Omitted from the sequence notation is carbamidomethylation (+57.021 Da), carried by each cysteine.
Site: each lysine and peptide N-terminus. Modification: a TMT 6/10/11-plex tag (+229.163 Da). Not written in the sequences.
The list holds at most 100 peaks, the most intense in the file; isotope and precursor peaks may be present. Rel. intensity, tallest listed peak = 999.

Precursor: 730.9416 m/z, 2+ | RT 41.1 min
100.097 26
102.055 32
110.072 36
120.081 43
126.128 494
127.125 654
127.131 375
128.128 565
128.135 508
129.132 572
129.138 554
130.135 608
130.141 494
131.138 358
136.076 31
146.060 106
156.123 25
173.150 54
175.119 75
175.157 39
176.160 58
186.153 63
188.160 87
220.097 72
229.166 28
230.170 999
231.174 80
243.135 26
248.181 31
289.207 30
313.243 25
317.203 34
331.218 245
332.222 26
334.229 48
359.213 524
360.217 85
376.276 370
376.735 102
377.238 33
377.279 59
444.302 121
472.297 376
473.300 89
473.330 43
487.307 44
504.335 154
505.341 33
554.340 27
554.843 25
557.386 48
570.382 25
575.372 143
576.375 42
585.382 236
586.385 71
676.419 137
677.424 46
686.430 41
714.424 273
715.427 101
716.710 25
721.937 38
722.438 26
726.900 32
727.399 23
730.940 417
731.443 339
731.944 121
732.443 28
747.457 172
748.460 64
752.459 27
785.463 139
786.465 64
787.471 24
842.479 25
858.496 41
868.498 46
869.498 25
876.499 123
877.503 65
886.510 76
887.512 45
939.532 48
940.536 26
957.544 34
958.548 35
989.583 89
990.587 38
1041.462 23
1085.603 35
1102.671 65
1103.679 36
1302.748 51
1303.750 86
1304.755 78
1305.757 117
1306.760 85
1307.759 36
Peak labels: {"376.276": "y1+ +K", "504.335": "y2+ +Q", "575.372": "y3+ +A", "676.419": "y4+ +T", "747.457": "y5+ +A", "876.499": "y6+ +E", "989.583": "y7+ +L", "1102.671": "y8+ +L", "359.213": "b1+ +E", "472.297": "b2+ +L", "585.382": "b3+ +L", "714.424": "b4+ +E", "785.463": "b5+ +A", "886.510": "b6+ +T", "957.544": "b7+ +A", "1085.603": "b8+ +Q", "487.307": "y2-NH3+", "858.496": "y6-H2O+", "868.498": "b6-H2O+", "939.532": "b7-H2O+", "331.218": "a1+", "444.302": "a2+", "557.386": "a3+", "686.430": "a4+", "721.937": "parent-H2O++", "730.940": "parent++", "243.135": "internal LE", "102.055": "immonium E", "230.170": "intact tag", "126.128": "tag reporter", "127.125": "tag reporter", "127.131": "tag reporter", "128.128": "tag reporter", "128.135": "tag reporter", "129.132": "tag reporter", "129.138": "tag reporter", "130.135": "tag reporter", "130.141": "tag reporter", "131.138": "tag reporter", "231.174": "intact tag iso1", "332.222": "a1+ iso1", "360.217": "b1+ iso1", "377.279": "y1+ iso1", "473.300": "b2+ iso1", "505.341": "y2+ iso1", "576.375": "y3+ iso1", "586.385": "b3+ iso1", "677.424": "y4+ iso1", "715.427": "b4+ iso1", "722.438": "parent-H2O++ iso1", "731.443": "parent++ iso1", "731.944": "parent++ iso2", "732.443": "parent++ iso3", "748.460": "y5+ iso1", "786.465": "b5+ iso1", "787.471": "b5+ iso2", "869.498": "b6-H2O+ iso1", "877.503": "y6+ iso1", "887.512": "b6+ iso1", "940.536": "b7-H2O+ iso1", "958.548": "b7+ iso1", "990.587": "y7+ iso1", "1103.679": "y8+ iso1"}
Peptide: ELLEATAQK
ID confidence: firm
Alternative assignments: none found
Modified residues: only the fixed ones
Chemical formula: C59[13C]8H115N13[15N]2O20
Precursor mass error: +2.4 ppm
Bonds covered: 8 of 8
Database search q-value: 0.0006
Protein's organism: Mus musculus
Precursor neutral mass: 1459.869 Da
Residues the ladder does not order: none

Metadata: Species sampled: Mus musculus. Conditions of this sample: strain: C57BL/6 background; material: tibialis anterior muscle; health: mixed: healthy and Duchenne muscular dystrophy models; time: 16 weeks of age; multiplexed genotypes: wild type, mdx, mdx52 (3 mice each); fraction: IEF fraction 46. Protease for the digest: trypsin. These are HCD spectra acquired on Q Exactive.